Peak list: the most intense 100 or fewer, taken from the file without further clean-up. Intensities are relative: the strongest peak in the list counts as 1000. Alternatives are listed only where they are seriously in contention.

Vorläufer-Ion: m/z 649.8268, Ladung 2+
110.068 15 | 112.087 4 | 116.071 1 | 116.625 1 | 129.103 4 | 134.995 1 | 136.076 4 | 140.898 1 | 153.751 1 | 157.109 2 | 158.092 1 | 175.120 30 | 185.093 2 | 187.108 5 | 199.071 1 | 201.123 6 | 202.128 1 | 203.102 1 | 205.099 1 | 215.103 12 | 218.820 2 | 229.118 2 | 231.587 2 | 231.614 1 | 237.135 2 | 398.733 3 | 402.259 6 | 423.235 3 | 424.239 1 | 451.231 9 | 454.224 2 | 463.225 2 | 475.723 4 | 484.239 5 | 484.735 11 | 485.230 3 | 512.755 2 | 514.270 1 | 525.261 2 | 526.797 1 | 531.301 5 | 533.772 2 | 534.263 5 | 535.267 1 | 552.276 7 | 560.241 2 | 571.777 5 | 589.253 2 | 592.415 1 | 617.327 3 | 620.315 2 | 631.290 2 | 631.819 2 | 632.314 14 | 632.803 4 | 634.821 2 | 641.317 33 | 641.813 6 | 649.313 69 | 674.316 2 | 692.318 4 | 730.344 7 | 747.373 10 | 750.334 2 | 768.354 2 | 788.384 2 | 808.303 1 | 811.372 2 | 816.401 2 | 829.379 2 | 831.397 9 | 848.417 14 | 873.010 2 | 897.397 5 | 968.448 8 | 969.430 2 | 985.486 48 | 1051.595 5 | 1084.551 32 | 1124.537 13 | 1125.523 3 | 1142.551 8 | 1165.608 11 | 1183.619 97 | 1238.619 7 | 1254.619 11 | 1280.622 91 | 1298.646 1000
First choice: DVVHTSEEARR 0.99
PTMs: none | Calculated mass: 1297.6375 Da | Share of listed intensity explained: 81% | Backbone bonds with an ion: 8 of 10 | Observed mass: 1297.639 Da | Order not shown by the fragments: S6-E7, A9-R10
Fragment ions: [(112.087, "immonium R-NH3"), (157.109, "y1-H2O"), (158.092, "y1-NH3"), (175.120, "y1"), (187.108, "a2"), (215.103, "b2"), (402.259, "y3"), (423.235, "a4"), (424.239, "a4 isotope"), (451.231, "b4"), (484.239, "y8-H2O++"), (484.735, "y8-NH3++"), (514.270, "y4-NH3"), (531.301, "y4"), (533.772, "y9-H2O++"), (534.263, "b5-H2O"), (535.267, "b5-H2O isotope"), (552.276, "b5"), (641.317, "p-NH3++"), (641.813, "p-NH3++ isotope"), (730.344, "y6-NH3"), (747.373, "y6"), (768.354, "b7"), (831.397, "y7-NH3"), (848.417, "y7"), (897.397, "b8"), (985.486, "y8"), (1084.551, "y9"), (1124.537, "b10"), (1165.608, "y10-H2O"), (1183.619, "y10"), (1298.646, "p")]

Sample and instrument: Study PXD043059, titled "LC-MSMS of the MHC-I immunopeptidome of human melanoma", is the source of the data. The sample material stems from Homo sapiens. Conditions of this sample: extract: MHC class I immunoprecipitated peptides. The peptides were analyzed without enzymatic digestion. Spectra were acquired on orbitrap.